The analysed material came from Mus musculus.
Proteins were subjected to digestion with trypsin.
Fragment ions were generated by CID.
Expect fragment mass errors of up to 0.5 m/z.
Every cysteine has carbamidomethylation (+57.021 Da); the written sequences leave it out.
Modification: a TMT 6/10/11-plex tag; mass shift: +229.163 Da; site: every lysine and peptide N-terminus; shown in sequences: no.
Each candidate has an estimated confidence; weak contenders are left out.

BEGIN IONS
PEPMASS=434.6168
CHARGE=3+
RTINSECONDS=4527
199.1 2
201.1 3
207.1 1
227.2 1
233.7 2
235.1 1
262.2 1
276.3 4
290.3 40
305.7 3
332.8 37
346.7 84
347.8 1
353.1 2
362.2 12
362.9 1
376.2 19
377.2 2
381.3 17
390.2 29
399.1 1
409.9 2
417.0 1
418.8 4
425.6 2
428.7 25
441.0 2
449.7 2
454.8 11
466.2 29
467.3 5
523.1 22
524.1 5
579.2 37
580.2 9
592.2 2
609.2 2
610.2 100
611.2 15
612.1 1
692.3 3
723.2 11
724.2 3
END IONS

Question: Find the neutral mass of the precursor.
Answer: Multiplying (m/z − 1.00728) by 3 gives a neutral mass of 1300.829 Da.

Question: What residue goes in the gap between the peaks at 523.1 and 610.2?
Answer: With a residue mass of 87.0, serine (S) matches the gap of 87.1.

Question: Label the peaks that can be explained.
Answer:
| m/z | ion |
|---|---|
| 290.3 | b3²⁺ |
| 305.7 | y3²⁺ |
| 346.7 | b4²⁺ |
| 362.2 | y4²⁺ |
| 376.2 | y1 |
| 377.2 | y1+i |
| 381.3 | b5-H2O²⁺ |
| 390.2 | b5²⁺ |
| 418.8 | y5²⁺ |
| 428.7 | parent-H2O³⁺ |
| 454.8 | b6-H2O²⁺ |
| 466.2 | b2 |
| 467.3 | b2+i |
| 523.1 | y2 |
| 524.1 | y2+i |
| 579.2 | b3 |
| 580.2 | b3+i |
| 610.2 | y3 |
| 611.2 | y3+i |
| 692.3 | b4 |
| 723.2 | y4 |
| 724.2 | y4+i |

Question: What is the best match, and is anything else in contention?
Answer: VHIISFK
Conf.: 99%